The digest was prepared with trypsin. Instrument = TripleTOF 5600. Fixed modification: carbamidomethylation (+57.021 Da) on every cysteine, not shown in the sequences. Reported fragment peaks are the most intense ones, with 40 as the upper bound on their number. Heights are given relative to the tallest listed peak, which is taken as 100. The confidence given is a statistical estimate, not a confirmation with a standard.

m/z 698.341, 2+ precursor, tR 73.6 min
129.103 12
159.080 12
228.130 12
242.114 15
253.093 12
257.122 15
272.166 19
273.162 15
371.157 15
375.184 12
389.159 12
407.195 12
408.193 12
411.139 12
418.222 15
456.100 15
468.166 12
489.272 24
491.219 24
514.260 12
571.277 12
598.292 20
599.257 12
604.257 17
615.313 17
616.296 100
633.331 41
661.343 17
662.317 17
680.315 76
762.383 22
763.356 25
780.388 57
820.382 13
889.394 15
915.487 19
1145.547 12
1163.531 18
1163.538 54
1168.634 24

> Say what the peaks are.
y4 = 418.222, y5 = 489.272, y7 = 633.331, y8 = 780.388, b4 = 389.159, b6 = 616.296, b7 = 763.356, b8 = 820.382, b12 = 1163.531, y7-H2O = 615.313, y8-H2O = 762.383, b3-H2O = 242.114, b4-H2O = 371.157, b6-H2O = 598.292, b6-NH3 = 599.257, b9-H2O = 889.394, int. AQG = 257.122

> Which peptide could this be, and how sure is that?
SATENIFGSAQGLT
Posterior probability: 0.99

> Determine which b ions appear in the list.
b4, b6, b7, b8 and b12.